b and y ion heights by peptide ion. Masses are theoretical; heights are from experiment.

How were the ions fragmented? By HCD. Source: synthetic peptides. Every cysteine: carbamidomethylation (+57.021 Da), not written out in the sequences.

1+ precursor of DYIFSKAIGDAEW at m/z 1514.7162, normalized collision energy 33
[205.10, 1] <y1>
[279.10, 61] <b2>
[334.14, 2] <y2>
[392.18, 100] <b3>
[539.25, 31] <b4>
[577.23, 1] <y5>
[626.28, 22] <b5>
[690.31, 4] <y6>
[754.38, 14] <b6>
[761.35, 3] <y7>
[825.41, 87] <b7>
[889.44, 12] <y8>
[938.50, 26] <b8>
[976.47, 11] <y9>
[995.52, 5] <b9>
[1110.55, 9] <b10>
[1123.54, 7] <y10>
[1181.58, 2] <b11>
[1236.63, 1] <y11>
[1310.63, 4] <b12>

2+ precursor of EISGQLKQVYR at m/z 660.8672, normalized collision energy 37
[175.12, 44] <y1>
[243.13, 10] <b2>
[338.18, 18] <y2>
[437.25, 20] <y3>
[496.29, 12] <y8²⁺>
[539.80, 23] <y9²⁺>
[565.31, 50] <y4>
[628.33, 8] <b6>
[693.40, 56] <y5>
[806.49, 49] <y6>
[934.55, 11] <y7>
[991.57, 27] <y8>
[1078.60, 100] <y9>

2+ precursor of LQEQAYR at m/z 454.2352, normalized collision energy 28
[175.12, 5] <y1>
[242.15, 24] <b2>
[338.18, 6] <y2>
[371.19, 4] <b3>
[397.69, 3] <y6²⁺>
[409.22, 10] <y3>
[537.28, 18] <y4>
[666.32, 100] <y5>
[794.38, 19] <y6>

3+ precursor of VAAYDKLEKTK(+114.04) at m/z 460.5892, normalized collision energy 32
[171.11, 50] <b2>
[242.15, 7] <b3>
[261.16, 46] <y1>
[362.20, 40] <y2>
[430.76, 25] <y6²⁺>
[488.28, 13] <y7²⁺>
[490.30, 25] <y3>
[569.81, 29] <y8²⁺>
[605.33, 81] <y9²⁺>
[619.34, 46] <y4>
[640.85, 100] <y10²⁺>
[732.43, 56] <y5>
[860.52, 27] <y6>
[975.55, 32] <y7>

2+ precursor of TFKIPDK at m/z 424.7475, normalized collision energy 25
[147.11, 24] <y1>
[249.12, 29] <b2>
[262.14, 6] <y2>
[300.69, 13] <y5²⁺>
[359.19, 80] <y3>
[374.22, 29] <y6²⁺>
[377.22, 11] <b3>
[472.28, 44] <y4>
[490.30, 33] <b4>
[587.36, 1] <b5>
[600.37, 100] <y5>
[702.38, 10] <b6>
[747.44, 15] <y6>

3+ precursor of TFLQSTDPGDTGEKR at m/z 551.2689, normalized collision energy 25
[175.12, 1] <y1>
[249.12, 57] <b2>
[295.67, 3] <y5²⁺>
[303.21, 4] <y2>
[362.21, 13] <b3>
[430.22, 62] <y8²⁺>
[487.73, 5] <y9²⁺>
[489.28, 2] <y4>
[490.27, 5] <b4>
[538.25, 11] <y10²⁺>
[581.77, 66] <y11²⁺>
[590.33, 7] <y5>
[645.80, 54] <y12²⁺>
[702.34, 100] <y13²⁺>
[762.37, 2] <y7>
[775.88, 2] <y14²⁺>
[793.37, 4] <b7>
[859.43, 25] <y8>
[974.45, 3] <y9>
[1162.53, 5] <y11>
[1163.52, 2] <b11>

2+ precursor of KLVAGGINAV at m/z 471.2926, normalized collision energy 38
[118.09, 66] <y1>
[189.12, 43] <y2>
[242.19, 10] <b2>
[263.67, 2] <b6²⁺>
[303.17, 3] <y3>
[341.25, 29] <b3>
[412.29, 23] <b4>
[412.75, 1] <b9²⁺>
[469.31, 13] <b5>
[526.33, 100] <b6>
[639.42, 54] <b7>
[753.46, 38] <b8>
[824.50, 7] <b9>

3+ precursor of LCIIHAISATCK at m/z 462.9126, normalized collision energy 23
[147.11, 2] <y1>
[274.12, 27] <b2>
[283.63, 1] <y5²⁺>
[307.14, 4] <y2>
[319.18, 14] <b5²⁺>
[354.70, 16] <b6²⁺>
[387.21, 5] <b3>
[408.19, 3] <y3>
[411.24, 4] <b7²⁺>
[444.22, 31] <y8²⁺>
[479.23, 4] <y4>
[500.29, 2] <b4>
[500.77, 15] <y9²⁺>
[557.31, 70] <y10²⁺>
[566.26, 27] <y5>
[637.32, 100] <y11²⁺>
[679.34, 13] <y6>
[708.39, 8] <b6>
[750.38, 13] <y7>
[887.44, 6] <y8>
[1000.52, 2] <y9>

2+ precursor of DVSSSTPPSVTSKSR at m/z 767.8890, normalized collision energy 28
[175.12, 1] <y1>
[215.10, 12] <b2>
[262.15, 2] <y2>
[302.13, 6] <b3>
[389.17, 4] <b4>
[476.20, 2] <b5>
[477.28, 2] <y4>
[479.77, 52] <y9²⁺>
[530.29, 6] <y10²⁺>
[573.81, 3] <y11²⁺>
[577.25, 5] <b6>
[578.33, 5] <y5>
[617.33, 6] <y12²⁺>
[660.84, 20] <y13²⁺>
[710.38, 5] <y14²⁺>
[764.43, 2] <y7>
[861.48, 11] <y8>
[958.53, 100] <y9>
[1059.58, 12] <y10>
[1146.61, 8] <y11>
[1233.64, 4] <y12>
[1320.68, 5] <y13>

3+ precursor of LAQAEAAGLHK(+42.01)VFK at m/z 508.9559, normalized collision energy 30
[147.11, 14] <y1>
[185.13, 49] <b2>
[294.18, 22] <y2>
[313.19, 14] <b3>
[350.71, 8] <y5²⁺>
[384.22, 2] <b4>
[393.25, 7] <y3>
[407.25, 2] <y6²⁺>
[435.76, 20] <y7²⁺>
[471.28, 31] <y8²⁺>
[506.80, 53] <y9²⁺>
[513.27, 1] <b5>
[563.36, 18] <y4>
[571.32, 35] <y10²⁺>
[606.84, 100] <y11²⁺>
[670.87, 47] <y12²⁺>
[700.41, 32] <y5>
[706.39, 62] <y13²⁺>
[712.36, 2] <b8>
[813.50, 9] <y6>
[870.52, 56] <y7>
[941.56, 28] <y8>
[1012.59, 31] <y9>
[1141.64, 19] <y10>
[1212.67, 15] <y11>

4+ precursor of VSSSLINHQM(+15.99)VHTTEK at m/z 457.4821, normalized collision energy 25
[147.11, 6] <y1>
[187.11, 21] <b2>
[377.20, 1] <y3>
[414.20, 1] <y10³⁺>
[451.89, 2] <y11³⁺>
[478.25, 5] <y4>
[489.59, 16] <y12³⁺>
[495.24, 1] <y8²⁺>
[518.60, 30] <y13³⁺>
[547.61, 88] <y14³⁺>
[563.77, 12] <y9²⁺>
[576.62, 100] <y15³⁺>
[615.31, 5] <y5>
[620.79, 36] <y10²⁺>
[677.33, 48] <y11²⁺>
[714.38, 3] <y6>
[725.86, 3] <b13²⁺>
[733.87, 37] <y12²⁺>
[777.39, 59] <y13²⁺>
[820.91, 9] <y14²⁺>
[861.41, 1] <y7>
[989.47, 3] <y8>

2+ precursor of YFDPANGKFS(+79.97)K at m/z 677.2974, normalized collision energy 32
[147.11, 30] <y1>
[311.14, 73] <b2>
[426.17, 100] <b3>
[464.72, 24] <y8²⁺>
[646.30, 10] <y5>
[760.34, 13] <y6>
[928.43, 97] <y8>
[1043.46, 20] <y9>

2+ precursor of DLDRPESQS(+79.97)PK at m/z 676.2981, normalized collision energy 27
[229.12, 3] <b2>
[244.17, 86] <y2>
[411.16, 11] <y3>
[500.25, 22] <b4>
[504.73, 41] <y8²⁺>
[562.24, 8] <y9²⁺>
[618.78, 100] <y10²⁺>
[626.25, 15] <y5>
[726.34, 21] <b6>
[813.37, 6] <b7>
[852.35, 21] <y7>
[941.43, 15] <b8>
[1108.43, 5] <b9>

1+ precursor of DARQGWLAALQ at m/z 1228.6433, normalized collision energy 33
[147.08, 6] <y1>
[260.16, 2] <y2>
[343.17, 21] <b3>
[471.23, 9] <b4>
[528.25, 2] <b5>
[714.33, 3] <b6>
[827.42, 6] <b7>
[898.45, 6] <b8>
[969.49, 5] <b9>
[1042.58, 6] <y9>
[1082.57, 6] <b10>
[1113.62, 100] <y10>